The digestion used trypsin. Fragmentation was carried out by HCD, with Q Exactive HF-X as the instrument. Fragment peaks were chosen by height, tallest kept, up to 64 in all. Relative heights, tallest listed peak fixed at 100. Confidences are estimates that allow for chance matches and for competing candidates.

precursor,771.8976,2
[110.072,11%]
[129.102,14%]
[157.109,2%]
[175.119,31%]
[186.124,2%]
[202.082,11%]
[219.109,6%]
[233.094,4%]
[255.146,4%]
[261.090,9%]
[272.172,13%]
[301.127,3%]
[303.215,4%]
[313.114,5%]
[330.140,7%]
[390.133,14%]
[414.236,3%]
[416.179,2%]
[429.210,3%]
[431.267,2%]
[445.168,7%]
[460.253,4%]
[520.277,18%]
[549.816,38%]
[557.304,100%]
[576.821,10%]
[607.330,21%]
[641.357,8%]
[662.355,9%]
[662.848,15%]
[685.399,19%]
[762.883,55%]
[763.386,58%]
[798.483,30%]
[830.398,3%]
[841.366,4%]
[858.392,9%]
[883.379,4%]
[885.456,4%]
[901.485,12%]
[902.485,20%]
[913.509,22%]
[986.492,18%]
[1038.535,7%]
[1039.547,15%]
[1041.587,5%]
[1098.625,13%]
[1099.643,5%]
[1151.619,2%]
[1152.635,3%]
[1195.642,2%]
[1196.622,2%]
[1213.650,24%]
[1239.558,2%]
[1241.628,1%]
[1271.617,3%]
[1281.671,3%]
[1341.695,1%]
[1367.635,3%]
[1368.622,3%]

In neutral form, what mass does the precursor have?
The calculation (m/z − 1.00728) × 2 returns 1541.781 Da.

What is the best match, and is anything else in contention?
SNQN(deam)GKDLKPSTPR
Probability correct: 99%
Other candidates: none

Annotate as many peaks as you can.
175.119 y1+, 272.172 y2+, 460.253 y4+, 557.304 y5+, 685.399 y6+, 798.483 y7+, 913.509 y8+, 1098.625 y10+, 549.816 y10++, 1213.650 y11+, 607.330 y11++, 202.082 b2+, 330.140 b3+, 445.168 b4+, 858.392 b8+, 986.492 b9+, 1271.617 b12+, 157.109 y1-H2O+, 255.146 y2-NH3+, 1195.642 y11-H2O+, 1196.622 y11-NH3+, 662.355 y12-H2O++, 662.848 y12-NH3++, 313.114 b3-NH3+, 841.366 b8-NH3+, 830.398 a8+, 762.883 precursor-H2O++, 763.386 precursor-NH3++, 186.124 internal GK, 414.236 internal GKDL, 416.179 internal N(deam)GKD, 429.210 internal QN(deam)GK

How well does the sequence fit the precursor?
The theoretical value, m/z 771.8972, yields a relative error of +0.6 ppm.

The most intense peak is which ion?
At m/z 557.304: y5+, corresponding to the last 5 residues (PSTPR), charge 1+.

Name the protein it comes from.
Nucleophosmin (Npm1, Q61937), residues 206 to 219.

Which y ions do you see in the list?
y1, y2, y4, y5, y6, y7, y8, y10 and y11.